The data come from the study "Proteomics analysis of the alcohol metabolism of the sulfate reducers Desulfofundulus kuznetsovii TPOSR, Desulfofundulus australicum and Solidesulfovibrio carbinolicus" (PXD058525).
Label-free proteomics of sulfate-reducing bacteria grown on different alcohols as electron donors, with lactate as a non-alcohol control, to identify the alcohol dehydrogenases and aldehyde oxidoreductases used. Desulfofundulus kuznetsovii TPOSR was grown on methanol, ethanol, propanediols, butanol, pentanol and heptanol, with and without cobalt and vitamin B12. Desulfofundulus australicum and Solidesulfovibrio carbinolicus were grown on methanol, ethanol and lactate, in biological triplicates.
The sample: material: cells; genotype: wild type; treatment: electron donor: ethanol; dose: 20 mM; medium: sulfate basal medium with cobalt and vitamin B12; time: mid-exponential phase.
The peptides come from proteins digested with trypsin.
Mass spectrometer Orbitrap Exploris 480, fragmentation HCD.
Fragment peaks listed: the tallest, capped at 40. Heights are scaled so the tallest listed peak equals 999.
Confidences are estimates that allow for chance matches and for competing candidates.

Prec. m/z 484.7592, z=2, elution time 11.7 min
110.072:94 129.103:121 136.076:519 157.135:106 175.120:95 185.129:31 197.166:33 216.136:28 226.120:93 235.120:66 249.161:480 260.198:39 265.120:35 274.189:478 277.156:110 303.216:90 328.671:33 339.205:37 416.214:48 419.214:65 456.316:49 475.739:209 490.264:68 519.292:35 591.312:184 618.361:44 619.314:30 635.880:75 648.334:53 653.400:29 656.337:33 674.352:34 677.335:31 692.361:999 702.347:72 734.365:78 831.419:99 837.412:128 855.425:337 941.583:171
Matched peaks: y1+ = 175.120, y2+ = 274.189, y4+ = 490.264, y5+ = 591.312, y6+ = 692.361, y7+ = 855.425, b2+ = 277.156, y6-H2O+ = 674.352, y7-H2O+ = 837.412, y7-H2O++ = 419.214, a2+ = 249.161, internal-YT = 265.120, imm(Y) = 136.076
Peptide call: IYTTTDVR
Conf.: very strong, 99%
Precursor mass error: +6.6 ppm
Matched intensity: 66%
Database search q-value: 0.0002
Source protein: Glycerol-3-phosphate dehydrogenase [NAD(P)+] (gpsA, A0A4P6HQN9)
Precursor neutral mass: 967.504 Da